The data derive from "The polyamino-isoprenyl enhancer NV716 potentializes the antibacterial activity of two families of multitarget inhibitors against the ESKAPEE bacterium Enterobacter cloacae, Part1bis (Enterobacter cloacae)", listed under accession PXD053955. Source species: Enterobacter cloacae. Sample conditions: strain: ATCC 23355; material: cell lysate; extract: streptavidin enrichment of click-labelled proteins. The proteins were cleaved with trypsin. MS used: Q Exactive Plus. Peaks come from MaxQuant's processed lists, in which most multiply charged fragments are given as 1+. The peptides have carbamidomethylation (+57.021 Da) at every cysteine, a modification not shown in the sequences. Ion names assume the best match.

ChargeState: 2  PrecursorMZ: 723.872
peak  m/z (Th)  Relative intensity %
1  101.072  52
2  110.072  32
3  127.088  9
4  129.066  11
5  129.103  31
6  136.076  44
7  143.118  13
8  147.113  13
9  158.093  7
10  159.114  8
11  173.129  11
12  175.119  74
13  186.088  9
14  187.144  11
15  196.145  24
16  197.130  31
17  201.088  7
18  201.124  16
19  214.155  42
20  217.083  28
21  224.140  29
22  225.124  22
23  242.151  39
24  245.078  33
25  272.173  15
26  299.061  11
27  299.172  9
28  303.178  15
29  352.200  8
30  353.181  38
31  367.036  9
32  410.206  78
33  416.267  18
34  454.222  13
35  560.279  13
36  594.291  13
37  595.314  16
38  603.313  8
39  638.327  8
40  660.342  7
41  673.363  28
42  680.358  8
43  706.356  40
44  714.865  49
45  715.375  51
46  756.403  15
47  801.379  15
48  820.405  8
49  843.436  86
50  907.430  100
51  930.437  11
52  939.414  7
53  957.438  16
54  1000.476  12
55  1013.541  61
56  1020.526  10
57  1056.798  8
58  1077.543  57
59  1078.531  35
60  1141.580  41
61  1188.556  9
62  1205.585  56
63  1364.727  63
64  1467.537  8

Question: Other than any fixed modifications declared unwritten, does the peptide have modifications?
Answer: Yes, specifically oxidation on M7.

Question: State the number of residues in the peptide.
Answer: 12 residues.

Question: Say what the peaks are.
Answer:
* 101.072 = a1
* 158.093 = y1-NH3
* 173.129 = internal LS-CO
* 175.119 = y1
* 186.088 = internal QG
* 201.124 = internal LS
* 214.155 = a2
* 224.140 = b2-H2O
* 225.124 = b2-NH3
* 242.151 = b2
* 299.172 = internal LQG
* 303.178 = y2
* 352.200 = b3-H2O
* 353.181 = b3-NH3
* 410.206 = b4-NH3
* 416.267 = y3
* 454.222 = y7(2+)
* 594.291 = y10-H2O(2+)
* 673.363 = y5
* 714.865 = precursor-H2O(2+)
* 756.403 = y6-CH4SO
* 820.405 = y6
* 843.436 = y7-CH4SO
* 907.430 = y7
* 1013.541 = y9-CH4SO
* 1020.526 = y8
* 1077.543 = y9
* 1188.556 = y10-NH3
* 1205.585 = y10

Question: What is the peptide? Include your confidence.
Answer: QLQGLSM(ox)EQLQR
Est. probability: 99%

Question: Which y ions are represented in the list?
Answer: y1, y2, y3, y5, y6, y7, y8, y9 and y10.

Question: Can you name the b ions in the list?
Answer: b2.

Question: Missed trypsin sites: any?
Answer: There are none.

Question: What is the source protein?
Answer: 3-demethoxyubiquinol 3-hydroxylase (ubiF, A0AAW6S6B1), residues 236 to 247; it is shared, with other genes numbering 4.